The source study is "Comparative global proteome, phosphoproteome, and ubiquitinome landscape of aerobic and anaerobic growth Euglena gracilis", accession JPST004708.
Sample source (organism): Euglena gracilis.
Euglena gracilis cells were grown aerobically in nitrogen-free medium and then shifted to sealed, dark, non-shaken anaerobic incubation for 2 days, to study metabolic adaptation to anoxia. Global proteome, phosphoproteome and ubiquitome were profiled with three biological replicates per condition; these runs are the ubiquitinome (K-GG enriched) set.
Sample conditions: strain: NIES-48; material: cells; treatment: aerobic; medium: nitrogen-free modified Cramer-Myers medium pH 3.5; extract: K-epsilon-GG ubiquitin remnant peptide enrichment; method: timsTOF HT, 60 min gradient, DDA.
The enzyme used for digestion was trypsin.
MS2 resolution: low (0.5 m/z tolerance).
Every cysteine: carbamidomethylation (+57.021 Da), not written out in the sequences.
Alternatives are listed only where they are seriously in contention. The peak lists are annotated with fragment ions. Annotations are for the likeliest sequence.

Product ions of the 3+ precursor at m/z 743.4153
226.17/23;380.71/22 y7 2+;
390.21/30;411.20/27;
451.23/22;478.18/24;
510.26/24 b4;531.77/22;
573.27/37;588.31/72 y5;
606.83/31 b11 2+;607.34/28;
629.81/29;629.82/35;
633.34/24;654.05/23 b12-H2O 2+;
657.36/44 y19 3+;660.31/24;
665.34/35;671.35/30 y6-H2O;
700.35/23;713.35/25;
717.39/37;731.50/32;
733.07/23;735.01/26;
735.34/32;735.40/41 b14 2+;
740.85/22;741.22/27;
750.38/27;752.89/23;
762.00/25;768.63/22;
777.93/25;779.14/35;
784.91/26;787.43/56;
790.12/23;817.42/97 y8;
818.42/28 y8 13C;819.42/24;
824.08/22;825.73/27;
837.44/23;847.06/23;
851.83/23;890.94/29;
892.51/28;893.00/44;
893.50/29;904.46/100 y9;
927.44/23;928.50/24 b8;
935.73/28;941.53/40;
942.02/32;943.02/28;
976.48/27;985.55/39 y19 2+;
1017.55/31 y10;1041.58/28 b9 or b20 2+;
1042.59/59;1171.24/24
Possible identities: {"MKHIAAYLLVALSGATPSKEK": "99%"}
Mods: none
Formula: C101H170N26O28S
Cleavages seen: 8 of 20
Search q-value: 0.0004
Protein: 60S large subunit ribosomal protein P2 (A0A7L5NVS3)